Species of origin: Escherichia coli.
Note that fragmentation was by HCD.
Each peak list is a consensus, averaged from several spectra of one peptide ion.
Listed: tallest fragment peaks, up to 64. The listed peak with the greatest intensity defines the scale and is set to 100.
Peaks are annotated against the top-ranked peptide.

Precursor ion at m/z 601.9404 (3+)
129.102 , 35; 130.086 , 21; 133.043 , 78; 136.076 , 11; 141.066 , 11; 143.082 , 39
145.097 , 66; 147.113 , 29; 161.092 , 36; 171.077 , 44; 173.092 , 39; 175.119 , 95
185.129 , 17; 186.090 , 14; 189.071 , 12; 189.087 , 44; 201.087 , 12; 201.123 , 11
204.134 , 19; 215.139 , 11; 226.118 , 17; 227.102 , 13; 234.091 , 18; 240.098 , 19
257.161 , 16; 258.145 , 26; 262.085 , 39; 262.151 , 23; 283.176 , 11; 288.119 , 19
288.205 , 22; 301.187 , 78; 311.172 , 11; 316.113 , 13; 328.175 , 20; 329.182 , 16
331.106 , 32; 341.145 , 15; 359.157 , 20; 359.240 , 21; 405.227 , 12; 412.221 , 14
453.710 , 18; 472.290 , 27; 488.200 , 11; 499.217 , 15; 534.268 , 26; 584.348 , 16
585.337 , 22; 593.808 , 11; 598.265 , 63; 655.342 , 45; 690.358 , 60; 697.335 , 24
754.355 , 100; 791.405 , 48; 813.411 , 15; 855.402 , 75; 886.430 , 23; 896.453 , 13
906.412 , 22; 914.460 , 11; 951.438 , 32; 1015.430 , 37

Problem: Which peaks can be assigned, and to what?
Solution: 147.113 -> y1; 204.134 -> y2; 301.187 -> y3; 655.342 -> y6; 328.175 -> y6^2; 813.411 -> y8; 914.460 -> y9; 173.092 -> b2; 288.119 -> b3; 359.157 -> b4; 488.200 -> b5; 129.102 -> y1-18; 130.086 -> y1-17; 283.176 -> y3-18; 412.221 -> y4-17; 896.453 -> y9-18; 341.145 -> b4-18; 145.097 -> a2; 316.113 -> int(DAE); 133.043 -> immonium C(cam)

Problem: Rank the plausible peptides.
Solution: TADAELC[+57.0215]ETGTPEQPGK
Assignment confidence: 0.99

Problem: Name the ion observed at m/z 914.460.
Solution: m/z: 914.460 | Ion: y9 | Description: the last 9 residues (TGTPEQPGK), charge 1+

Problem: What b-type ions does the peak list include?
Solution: b2, b3, b4 and b5.